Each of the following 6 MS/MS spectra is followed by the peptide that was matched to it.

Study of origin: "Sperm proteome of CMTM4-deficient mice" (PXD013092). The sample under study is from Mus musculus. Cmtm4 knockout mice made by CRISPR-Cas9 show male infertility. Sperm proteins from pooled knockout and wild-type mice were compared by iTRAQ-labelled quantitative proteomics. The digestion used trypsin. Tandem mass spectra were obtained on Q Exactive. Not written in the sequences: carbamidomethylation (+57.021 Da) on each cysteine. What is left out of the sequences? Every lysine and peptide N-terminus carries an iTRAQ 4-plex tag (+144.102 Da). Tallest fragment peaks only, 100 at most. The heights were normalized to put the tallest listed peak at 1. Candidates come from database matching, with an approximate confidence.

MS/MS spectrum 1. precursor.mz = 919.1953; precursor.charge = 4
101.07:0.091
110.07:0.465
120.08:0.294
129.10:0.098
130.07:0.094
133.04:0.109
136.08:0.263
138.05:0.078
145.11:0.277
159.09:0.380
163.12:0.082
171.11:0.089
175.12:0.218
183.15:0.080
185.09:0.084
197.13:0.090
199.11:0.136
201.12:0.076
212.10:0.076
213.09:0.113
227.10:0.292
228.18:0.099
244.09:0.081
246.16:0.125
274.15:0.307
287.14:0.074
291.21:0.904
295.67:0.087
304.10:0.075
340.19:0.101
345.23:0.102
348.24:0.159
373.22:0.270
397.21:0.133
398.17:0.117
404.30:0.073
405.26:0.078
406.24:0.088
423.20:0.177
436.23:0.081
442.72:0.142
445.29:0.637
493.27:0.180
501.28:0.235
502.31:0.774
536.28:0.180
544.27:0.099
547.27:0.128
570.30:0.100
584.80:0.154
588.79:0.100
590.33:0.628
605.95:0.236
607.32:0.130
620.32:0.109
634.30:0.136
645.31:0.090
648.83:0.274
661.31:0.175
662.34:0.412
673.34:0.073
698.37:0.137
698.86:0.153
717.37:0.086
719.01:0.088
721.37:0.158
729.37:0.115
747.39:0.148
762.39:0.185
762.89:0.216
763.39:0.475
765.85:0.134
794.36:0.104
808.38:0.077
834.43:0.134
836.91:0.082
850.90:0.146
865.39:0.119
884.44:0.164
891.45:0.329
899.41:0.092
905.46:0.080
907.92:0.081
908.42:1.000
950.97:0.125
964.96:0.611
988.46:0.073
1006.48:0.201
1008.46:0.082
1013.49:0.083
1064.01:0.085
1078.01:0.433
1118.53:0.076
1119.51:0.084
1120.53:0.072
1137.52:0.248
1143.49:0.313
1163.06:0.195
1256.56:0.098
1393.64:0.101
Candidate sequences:
#1 EVQCFGYDIHHGLDLPEIGLVMDGATCGPGK - 99%
Intensity explained: 65%
Fragment ions: 101.07 is Imm-Q, 110.07 is Imm-H, 120.08 is Imm-F, 133.04 is Imm-C(cam), 136.08 is Imm-Y, 145.11 is whole tag, 171.11 is int(GL), 199.11 is int(PE-CO), 212.10 is int(GPG), 227.10 is int(PE), 244.09 is int(DGA), 246.16 is a1, 274.15 is b1, 291.21 is y1, 304.10 is int(MDG), 340.19 is int(LPE), 345.23 is a2, 348.24 is y2, 373.22 is b2, 397.21 is int(PEIG), 423.20 is int(HGLD), 445.29 is y3, 501.28 is b3, 502.31 is y4, 605.95 is b14^3, 645.31 is y5-NH3, 661.31 is b4, 662.34 is y5, 719.01 is b17^3, 763.39 is y6, 765.85 is b11^2, 794.36 is b12^2, 808.38 is b5, 834.43 is y7, 850.90 is b13^2, 865.39 is b6, 891.45 is y8, 899.41 is b14-H2O^2, 908.42 is b14^2, 964.96 is b15^2, 988.46 is y9-H2O, 1006.48 is y9, 1013.49 is b16^2, 1078.01 is b17^2, 1119.51 is y10-H2O, 1137.52 is y10, 1143.49 is b8, 1163.06 is b19^2, 1256.56 is b9, 1393.64 is b10

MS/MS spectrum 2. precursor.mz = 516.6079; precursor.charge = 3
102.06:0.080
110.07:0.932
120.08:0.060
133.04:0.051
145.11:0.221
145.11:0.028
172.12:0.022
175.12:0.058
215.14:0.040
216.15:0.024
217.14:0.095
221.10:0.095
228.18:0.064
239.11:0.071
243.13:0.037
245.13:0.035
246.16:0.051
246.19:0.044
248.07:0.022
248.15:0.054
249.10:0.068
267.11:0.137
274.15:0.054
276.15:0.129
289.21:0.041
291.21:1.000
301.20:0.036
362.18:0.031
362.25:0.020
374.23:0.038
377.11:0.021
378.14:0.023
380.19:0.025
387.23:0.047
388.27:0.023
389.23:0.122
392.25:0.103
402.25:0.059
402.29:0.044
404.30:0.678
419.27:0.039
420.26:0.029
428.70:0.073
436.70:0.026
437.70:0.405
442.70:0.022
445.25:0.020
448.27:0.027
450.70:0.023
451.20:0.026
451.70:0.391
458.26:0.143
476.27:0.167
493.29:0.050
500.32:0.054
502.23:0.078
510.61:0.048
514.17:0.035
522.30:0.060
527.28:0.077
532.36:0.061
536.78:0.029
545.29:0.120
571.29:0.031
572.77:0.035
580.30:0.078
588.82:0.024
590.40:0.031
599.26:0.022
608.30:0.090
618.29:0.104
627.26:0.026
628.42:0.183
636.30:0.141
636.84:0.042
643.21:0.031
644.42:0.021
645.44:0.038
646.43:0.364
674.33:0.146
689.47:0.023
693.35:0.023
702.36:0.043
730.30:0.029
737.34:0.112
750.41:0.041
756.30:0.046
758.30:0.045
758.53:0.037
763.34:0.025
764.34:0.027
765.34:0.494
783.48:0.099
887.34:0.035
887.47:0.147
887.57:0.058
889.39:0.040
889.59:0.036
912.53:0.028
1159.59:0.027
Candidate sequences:
#1 MLSCEHELLK - 99%
Intensity explained: 68%
Fragment ions: 102.06 is Imm-E, 110.07 is Imm-H, 133.04 is Imm-C(cam), 145.11 is whole tag, 215.14 is int(EL-CO), 239.11 is int(EH-CO), 243.13 is int(EL), 248.07 is int(SC), 248.15 is a1, 249.10 is int(EH-H2O), 267.11 is int(EH), 276.15 is b1, 291.21 is y1, 362.18 is int(HEL-H2O), 377.11 is int(SCE), 380.19 is int(HEL), 389.23 is b2, 392.25 is y5^2, 404.30 is y2, 442.70 is b6-H2O^2, 448.27 is a3, 451.70 is b6^2, 458.26 is b3-H2O, 476.27 is b3, 510.61 is precursor-H2O^3, 514.17 is int(SCEH), 536.78 is y7^2, 571.29 is y8-H2O^2, 572.77 is b8^2, 580.30 is y8^2, 608.30 is a4, 618.29 is b4-H2O, 628.42 is y4-H2O, 636.30 is b4, 636.84 is y9^2, 646.43 is y4, 737.34 is a5, 765.34 is b5, 783.48 is y5, 912.53 is y6, 1159.59 is y8

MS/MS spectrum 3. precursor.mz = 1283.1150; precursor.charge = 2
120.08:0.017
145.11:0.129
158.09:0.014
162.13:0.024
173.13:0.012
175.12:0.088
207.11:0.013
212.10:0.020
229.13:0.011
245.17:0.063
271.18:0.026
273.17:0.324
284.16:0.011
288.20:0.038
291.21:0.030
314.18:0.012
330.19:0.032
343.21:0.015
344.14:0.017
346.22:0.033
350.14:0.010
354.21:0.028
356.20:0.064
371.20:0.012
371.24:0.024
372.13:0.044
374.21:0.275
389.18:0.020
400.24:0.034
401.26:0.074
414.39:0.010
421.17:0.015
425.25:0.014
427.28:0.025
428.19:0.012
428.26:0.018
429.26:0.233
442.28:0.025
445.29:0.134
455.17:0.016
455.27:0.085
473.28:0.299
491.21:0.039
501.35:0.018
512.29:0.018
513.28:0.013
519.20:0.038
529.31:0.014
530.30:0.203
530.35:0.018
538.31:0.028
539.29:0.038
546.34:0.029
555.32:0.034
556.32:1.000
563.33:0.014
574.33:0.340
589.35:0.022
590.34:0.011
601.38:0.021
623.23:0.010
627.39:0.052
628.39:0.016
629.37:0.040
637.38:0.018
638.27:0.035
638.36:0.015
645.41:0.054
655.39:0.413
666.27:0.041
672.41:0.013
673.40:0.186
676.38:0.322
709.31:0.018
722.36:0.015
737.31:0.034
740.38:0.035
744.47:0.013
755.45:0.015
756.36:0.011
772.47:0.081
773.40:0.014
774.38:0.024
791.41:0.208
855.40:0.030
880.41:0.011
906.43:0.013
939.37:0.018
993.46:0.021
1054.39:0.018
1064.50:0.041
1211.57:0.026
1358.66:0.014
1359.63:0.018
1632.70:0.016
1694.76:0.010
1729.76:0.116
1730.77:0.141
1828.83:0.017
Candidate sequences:
#1 QTVTVVPGGCFFASDDSFAM[Oxidation]IR - 90%
Intensity explained: 77%
Fragment ions: 120.08 is Imm-F, 145.11 is whole tag, 158.09 is y1-NH3, 175.12 is y1, 212.10 is int(PGG), 245.17 is a1, 271.18 is y2-NH3, 273.17 is b1, 288.20 is y2, 346.22 is a2, 350.14 is int(DSF), 356.20 is b2-H2O, 371.24 is y3-CH4SO, 372.13 is int(PGGC), 374.21 is b2, 421.17 is int(FASD), 442.28 is y4-CH4SO, 445.29 is a3, 455.17 is int(CFF), 455.27 is b3-H2O, 473.28 is b3, 519.20 is int(PGGCF), 546.34 is a4, 556.32 is b4-H2O, 574.33 is b4, 589.35 is y5-CH4SO, 645.41 is a5, 655.39 is b5-H2O, 666.27 is int(PGGCFF), 673.40 is b5, 676.38 is y6-CH4SO, 722.36 is y6-H2O, 740.38 is y6, 744.47 is a6, 755.45 is b6-NH3, 772.47 is b6, 791.41 is y7-CH4SO, 855.40 is y7, 906.43 is y8-CH4SO, 993.46 is y9-CH4SO, 1064.50 is y10-CH4SO, 1211.57 is y11-CH4SO, 1632.70 is y15-CH4SO, 1729.76 is y16-CH4SO, 1730.77 is y16-CH4SO 13C, 1828.83 is y17-CH4SO

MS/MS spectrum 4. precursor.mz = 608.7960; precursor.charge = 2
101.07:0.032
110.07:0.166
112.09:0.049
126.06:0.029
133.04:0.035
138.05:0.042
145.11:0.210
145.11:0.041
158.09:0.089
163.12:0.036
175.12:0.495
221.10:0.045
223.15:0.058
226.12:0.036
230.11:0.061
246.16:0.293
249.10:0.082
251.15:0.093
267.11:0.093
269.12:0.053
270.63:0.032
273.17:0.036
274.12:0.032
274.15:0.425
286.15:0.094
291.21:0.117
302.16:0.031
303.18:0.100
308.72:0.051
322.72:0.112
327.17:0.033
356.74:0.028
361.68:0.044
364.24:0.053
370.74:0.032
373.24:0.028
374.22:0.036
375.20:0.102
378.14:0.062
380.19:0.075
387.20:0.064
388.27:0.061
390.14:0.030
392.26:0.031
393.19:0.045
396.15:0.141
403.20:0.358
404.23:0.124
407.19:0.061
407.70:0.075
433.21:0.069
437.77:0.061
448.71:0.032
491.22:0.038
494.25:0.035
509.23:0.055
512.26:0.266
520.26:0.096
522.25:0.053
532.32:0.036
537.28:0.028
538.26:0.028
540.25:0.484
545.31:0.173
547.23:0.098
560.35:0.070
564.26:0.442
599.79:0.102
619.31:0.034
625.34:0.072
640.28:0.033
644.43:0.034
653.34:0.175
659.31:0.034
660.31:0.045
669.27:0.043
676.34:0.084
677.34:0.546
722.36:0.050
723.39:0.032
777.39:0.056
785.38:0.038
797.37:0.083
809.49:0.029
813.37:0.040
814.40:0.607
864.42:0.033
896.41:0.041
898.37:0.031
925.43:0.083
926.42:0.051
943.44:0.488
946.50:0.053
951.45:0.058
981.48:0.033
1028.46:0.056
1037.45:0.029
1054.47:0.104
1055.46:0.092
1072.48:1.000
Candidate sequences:
#1 EEHLCTQR - 99%
Intensity explained: 65%
Fragment ions: 101.07 is Imm-Q, 110.07 is Imm-H, 112.09 is Imm-R-NH3, 133.04 is Imm-C(cam), 145.11 is whole tag, 158.09 is y1-NH3, 175.12 is y1, 223.15 is int(HL-CO), 230.11 is int(TQ), 246.16 is a1, 249.10 is int(EH-H2O), 251.15 is int(HL), 267.11 is int(EH), 274.12 is y4-NH3^2, 274.15 is b1, 286.15 is y2-NH3, 303.18 is y2, 327.17 is b4^2, 375.20 is a2, 380.19 is int(EHL), 387.20 is y3-NH3, 390.14 is int(CTQ), 403.20 is b2, 404.23 is y3, 407.19 is b5^2, 407.70 is y6^2, 448.71 is b6-H2O^2, 512.26 is a3, 522.25 is b3-H2O, 540.25 is b3, 547.23 is y4-NH3, 564.26 is y4, 599.79 is precursor-H2O^2, 625.34 is a4, 653.34 is b4, 660.31 is y5-NH3, 677.34 is y5, 785.38 is a5, 797.37 is y6-NH3, 813.37 is b5, 814.40 is y6, 896.41 is b6-H2O, 925.43 is y7-H2O, 926.42 is y7-NH3, 943.44 is y7

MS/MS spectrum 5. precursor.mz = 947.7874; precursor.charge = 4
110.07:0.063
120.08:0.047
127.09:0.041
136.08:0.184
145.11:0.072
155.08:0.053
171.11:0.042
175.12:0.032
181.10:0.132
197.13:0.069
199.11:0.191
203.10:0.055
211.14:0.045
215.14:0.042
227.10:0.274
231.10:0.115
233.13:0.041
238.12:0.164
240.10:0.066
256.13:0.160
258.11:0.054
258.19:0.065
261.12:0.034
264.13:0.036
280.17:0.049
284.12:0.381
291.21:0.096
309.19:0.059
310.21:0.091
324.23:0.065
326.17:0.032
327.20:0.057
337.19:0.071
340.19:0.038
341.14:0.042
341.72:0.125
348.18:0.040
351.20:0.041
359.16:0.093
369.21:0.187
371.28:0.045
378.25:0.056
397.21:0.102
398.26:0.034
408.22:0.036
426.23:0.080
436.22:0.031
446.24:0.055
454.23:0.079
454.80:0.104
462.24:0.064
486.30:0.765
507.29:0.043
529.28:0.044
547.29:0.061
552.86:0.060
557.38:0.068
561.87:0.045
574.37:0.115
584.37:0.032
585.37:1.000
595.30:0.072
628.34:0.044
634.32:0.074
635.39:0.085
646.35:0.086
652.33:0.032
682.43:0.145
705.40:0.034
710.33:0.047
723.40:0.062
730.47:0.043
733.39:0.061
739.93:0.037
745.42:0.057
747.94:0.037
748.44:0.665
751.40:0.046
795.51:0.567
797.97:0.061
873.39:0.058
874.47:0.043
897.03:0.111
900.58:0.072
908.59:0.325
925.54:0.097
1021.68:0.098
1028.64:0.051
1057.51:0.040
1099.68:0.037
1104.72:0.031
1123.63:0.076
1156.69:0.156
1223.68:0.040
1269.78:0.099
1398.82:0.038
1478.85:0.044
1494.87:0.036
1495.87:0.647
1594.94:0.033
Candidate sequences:
#1 LLDVPILLTEQYPEGLGPTVPELGAQGIRPVSK - 99%
Intensity explained: 80%
Fragment ions: 127.09 is int(GP-CO), 136.08 is Imm-Y, 145.11 is whole tag, 155.08 is int(GP), 171.11 is int(GL), 181.10 is int(PT-H2O), 197.13 is int(VP), 199.11 is int(PT), 203.10 is int(TE-CO), 211.14 is int(PI), 215.14 is int(LT), 227.10 is int(PE), 231.10 is int(TE), 233.13 is int(YP-CO), 238.12 is int(GPT-H2O), 240.10 is int(EQ-H2O), 256.13 is int(GPT), 258.11 is int(EQ), 258.19 is b1, 261.12 is int(YP), 284.12 is int(PEG), 291.21 is y1, 310.21 is int(VPI), 324.23 is int(PIL), 326.17 is int(VPE), 340.19 is int(PEL), 341.14 is int(TEQ-H2O), 359.16 is int(TEQ), 369.21 is int(LGPT), 371.28 is b2, 378.25 is y2, 397.21 is int(PEGL), 454.23 is int(PEGLG), 486.30 is b3, 557.38 is a4, 574.37 is y4, 585.37 is b4, 635.39 is y11^2, 682.43 is b5, 730.47 is y5, 739.93 is y13-NH3^2, 748.44 is y13^2, 795.51 is b6, 797.97 is y14^2, 897.03 is y16^2, 900.58 is y7, 908.59 is b7, 925.54 is y17^2, 1021.68 is b8, 1028.64 is y8, 1099.68 is y9, 1104.72 is b9-H2O, 1123.63 is y21^2, 1156.69 is y10, 1269.78 is y11, 1398.82 is y12, 1478.85 is y13-NH3, 1495.87 is y13, 1594.94 is y14

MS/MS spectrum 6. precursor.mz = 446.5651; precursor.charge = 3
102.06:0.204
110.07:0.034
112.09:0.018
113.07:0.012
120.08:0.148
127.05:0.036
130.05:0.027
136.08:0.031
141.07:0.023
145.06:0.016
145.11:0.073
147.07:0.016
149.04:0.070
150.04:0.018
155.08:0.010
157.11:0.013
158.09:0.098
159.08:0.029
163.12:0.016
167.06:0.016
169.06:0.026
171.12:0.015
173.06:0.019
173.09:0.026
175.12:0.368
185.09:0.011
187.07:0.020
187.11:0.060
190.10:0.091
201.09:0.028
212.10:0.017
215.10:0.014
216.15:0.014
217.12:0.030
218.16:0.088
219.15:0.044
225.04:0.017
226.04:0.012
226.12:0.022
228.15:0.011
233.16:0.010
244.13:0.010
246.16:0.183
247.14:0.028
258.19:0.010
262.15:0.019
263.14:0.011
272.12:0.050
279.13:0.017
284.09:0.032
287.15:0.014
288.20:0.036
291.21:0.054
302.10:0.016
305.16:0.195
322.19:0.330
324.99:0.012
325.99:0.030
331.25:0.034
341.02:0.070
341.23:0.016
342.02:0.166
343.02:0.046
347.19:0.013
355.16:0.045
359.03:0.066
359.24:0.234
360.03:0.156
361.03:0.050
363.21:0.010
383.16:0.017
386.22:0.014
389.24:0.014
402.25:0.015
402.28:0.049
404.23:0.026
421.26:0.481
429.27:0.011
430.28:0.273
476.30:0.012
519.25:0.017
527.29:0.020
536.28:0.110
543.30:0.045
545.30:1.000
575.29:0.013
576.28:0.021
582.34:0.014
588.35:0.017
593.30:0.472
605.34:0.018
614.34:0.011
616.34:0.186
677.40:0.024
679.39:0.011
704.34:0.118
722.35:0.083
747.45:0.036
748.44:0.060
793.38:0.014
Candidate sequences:
#1 TLADAEGDVFR - 99%
Intensity explained: 75%
Fragment ions: 102.06 is Imm-E, 112.09 is Imm-R-NH3, 120.08 is Imm-F, 145.06 is int(GD-CO), 145.11 is whole tag, 157.11 is y1-H2O, 158.09 is y1-NH3, 159.08 is int(AD-CO), 173.06 is int(GD), 173.09 is int(AE-CO), 175.12 is y1, 187.07 is int(AD), 187.11 is int(DV-CO), 201.09 is int(AE), 215.10 is int(DV), 218.16 is a1, 219.15 is int(VF-CO), 246.16 is b1, 247.14 is int(VF), 272.12 is int(GDV), 284.09 is int(EGD-H2O), 302.10 is int(EGD), 305.16 is y2-NH3, 322.19 is y2, 331.25 is a2, 341.23 is b2-H2O, 359.24 is b2, 402.28 is a3, 404.23 is y3-NH3, 421.26 is y3, 430.28 is b3, 519.25 is y4-NH3, 527.29 is b4-H2O, 536.28 is y4, 545.30 is b4, 575.29 is y5-H2O, 576.28 is y5-NH3, 588.35 is a5, 593.30 is y5, 616.34 is b5, 704.34 is y6-H2O, 722.35 is y6, 793.38 is y7